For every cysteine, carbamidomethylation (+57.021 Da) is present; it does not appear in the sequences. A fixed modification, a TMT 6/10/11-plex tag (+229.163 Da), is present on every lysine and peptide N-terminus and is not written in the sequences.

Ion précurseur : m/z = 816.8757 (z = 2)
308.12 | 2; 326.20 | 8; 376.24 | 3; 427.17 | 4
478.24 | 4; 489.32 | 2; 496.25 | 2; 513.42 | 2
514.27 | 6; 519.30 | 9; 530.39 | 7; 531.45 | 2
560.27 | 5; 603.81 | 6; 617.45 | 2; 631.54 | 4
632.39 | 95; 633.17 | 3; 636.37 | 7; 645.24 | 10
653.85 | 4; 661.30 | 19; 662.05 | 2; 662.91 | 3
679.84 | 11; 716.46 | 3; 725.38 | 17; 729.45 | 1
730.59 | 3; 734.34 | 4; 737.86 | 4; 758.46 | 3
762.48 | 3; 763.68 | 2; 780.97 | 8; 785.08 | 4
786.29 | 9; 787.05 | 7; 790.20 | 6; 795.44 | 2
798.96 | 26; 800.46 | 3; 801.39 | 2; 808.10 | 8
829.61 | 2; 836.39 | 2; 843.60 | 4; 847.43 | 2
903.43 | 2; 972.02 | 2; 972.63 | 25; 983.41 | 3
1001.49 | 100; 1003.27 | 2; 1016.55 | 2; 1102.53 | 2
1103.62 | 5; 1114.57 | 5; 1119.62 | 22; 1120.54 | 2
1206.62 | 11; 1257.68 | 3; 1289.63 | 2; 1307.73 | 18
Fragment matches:
326.20 y2
427.17 y3
514.27 y4
661.30 y5
847.43 y7
1001.49 y9
1114.57 y10
519.30 b3
632.39 b4
729.45 b5
786.29 b6
843.60 b7
972.63 b8
1119.62 b9
1206.62 b10
1307.73 b11
308.12 y2-H2O
496.25 y4-H2O
983.41 y9-H2O
376.24 a2
758.46 a6
808.10 prec-H2O^2
1120.54 b9 iso1
Proposed sequence: SSDLPGGEFSTCF
How sure: near certain
Formula: C68[13C]4H106N15[15N]O25S | Monoisotopic mass: 1631.7340 Da | Mass error: +1.7 ppm | Intensity explained: 65% | Backbone bonds with an ion: 9 of 12 | Protein: 2'-5'-oligoadenylate synthase 2 (OAS2, P29728) | Protein positions: 512-524 | Organism: Homo sapiens | Precursor neutral mass: 1631.737 Da | Order not fixed by the main ion series: S1-D3, C12-F13

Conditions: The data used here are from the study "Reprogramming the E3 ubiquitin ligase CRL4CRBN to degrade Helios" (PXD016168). The sample was prepared from Homo sapiens. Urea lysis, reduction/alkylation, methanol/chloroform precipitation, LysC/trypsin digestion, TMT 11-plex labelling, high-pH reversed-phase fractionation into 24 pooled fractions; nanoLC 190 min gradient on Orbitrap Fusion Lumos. enzyme=trypsin. Setup: Orbitrap Fusion Lumos, CID. Low-resolution MS/MS; allow 0.5 m/z on fragment masses.